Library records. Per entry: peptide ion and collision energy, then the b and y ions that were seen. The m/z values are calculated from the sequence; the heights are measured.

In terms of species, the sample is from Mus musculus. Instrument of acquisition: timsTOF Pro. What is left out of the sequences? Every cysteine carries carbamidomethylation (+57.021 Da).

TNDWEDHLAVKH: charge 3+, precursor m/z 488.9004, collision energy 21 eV
331.1248 74 b3
352.7137 62 y6^2+
383.2401 52 y3
454.2773 54 y4
474.7485 61 y8^2+
567.3613 29 y5
567.7881 55 y9^2+
591.2647 47 b10^2+
625.3016 100 y10^2+
682.3231 66 y11^2+
704.4202 17 y6
761.2737 47 b6
819.4471 20 y7
898.3326 29 b7
948.4897 13 y8
1011.4166 41 b8
1082.4537 24 b9

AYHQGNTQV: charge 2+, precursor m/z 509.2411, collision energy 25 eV
372.1666 45 b3
500.2252 26 b4
557.2466 54 b5
646.3155 63 y6
671.2896 45 b6
772.3373 100 b7
900.3959 96 b8

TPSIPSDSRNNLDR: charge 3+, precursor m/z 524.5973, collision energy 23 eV
399.2238 48 b4
437.7281 56 y7^2+
587.2840 100 y10^2+
631.3158 22 y5
643.8260 20 y11^2+
687.3420 43 y12^2+
698.3356 27 b7
699.3364 25 b13^2+
735.8684 13 y13^2+